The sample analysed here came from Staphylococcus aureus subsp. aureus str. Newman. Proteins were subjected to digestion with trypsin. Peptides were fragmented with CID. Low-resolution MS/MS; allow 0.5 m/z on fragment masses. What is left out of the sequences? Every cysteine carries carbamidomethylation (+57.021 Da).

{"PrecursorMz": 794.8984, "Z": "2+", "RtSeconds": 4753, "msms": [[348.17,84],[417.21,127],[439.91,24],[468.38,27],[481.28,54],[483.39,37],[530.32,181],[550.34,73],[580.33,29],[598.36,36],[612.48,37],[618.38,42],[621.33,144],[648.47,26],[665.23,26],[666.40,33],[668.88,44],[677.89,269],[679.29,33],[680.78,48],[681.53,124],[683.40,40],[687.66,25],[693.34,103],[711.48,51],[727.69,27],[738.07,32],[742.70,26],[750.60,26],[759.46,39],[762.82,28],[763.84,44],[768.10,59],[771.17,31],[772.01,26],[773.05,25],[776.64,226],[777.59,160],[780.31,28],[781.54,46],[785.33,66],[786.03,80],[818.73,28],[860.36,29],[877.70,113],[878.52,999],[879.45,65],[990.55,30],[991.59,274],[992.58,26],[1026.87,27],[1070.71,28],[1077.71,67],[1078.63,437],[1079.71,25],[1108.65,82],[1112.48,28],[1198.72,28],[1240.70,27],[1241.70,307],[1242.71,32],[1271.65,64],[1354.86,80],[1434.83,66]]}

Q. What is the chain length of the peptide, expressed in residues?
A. Its length is 12 residues.

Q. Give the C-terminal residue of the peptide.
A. Residue: lysine (K).

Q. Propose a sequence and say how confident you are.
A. AYLYSLPYHYYK(+8)
Chance of being right: 99%

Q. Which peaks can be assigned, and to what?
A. y3+ (481.28), y4+ (618.38), y5+ (781.54), y6+ (878.52), y6++ (439.91), y7+ (991.59), y8+ (1078.63), y9+ (1241.70), y9++ (621.33), y10+ (1354.86), y10++ (677.89), y11++ (759.46), b3+ (348.17), b5+ (598.36), b6+ (711.48), b9+ (1108.65), b10+ (1271.65), b11+ (1434.83), b5-H2O+ (580.33), b6-H2O+ (693.34), a4+ (483.39), parent-H2O++ (786.03), y6+ 13C (879.45), y7+ 13C (992.58), y8+ 13C (1079.71), y9+ 13C (1242.71)

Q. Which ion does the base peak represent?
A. The ion y6+ accounts for m/z 878.52: the last 6 residues (PYHYYK), charge 1+.

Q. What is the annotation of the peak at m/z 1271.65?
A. Ion b10+ is the peak at m/z 1271.65: the first 10 residues (AYLYSLPYHY), charge 1+.

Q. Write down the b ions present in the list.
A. b3, b5, b6, b9, b10 and b11.